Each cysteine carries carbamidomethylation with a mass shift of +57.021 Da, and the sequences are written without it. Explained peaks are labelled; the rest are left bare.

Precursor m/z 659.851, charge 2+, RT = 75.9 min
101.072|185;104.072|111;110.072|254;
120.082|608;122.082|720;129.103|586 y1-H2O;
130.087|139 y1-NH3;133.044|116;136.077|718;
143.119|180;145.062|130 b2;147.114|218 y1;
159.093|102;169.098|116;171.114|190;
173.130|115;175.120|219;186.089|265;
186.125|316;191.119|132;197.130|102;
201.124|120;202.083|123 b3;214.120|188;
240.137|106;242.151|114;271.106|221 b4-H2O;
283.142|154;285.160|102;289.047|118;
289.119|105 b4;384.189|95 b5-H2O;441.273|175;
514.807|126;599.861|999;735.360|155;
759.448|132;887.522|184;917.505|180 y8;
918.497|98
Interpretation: SGGSITVNLEDVK
Probability correct: 90%
Mods: none; Molecular formula: C55H95N15O22; Calculated mass: 1317.6776 Da; Explained intensity: 20%; Bond coverage: 5 of 12; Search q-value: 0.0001; Organism: Ixodes scapularis; Order not shown by the fragments: S1-G2, T6-V12

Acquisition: Species in the dataset: Ixodes scapularis and Oryctolagus cuniculus. Recorded for this sample: extract: urea protein extract, trypsin digest. The protease used was trypsin. Instrument of acquisition: Q Exactive HF.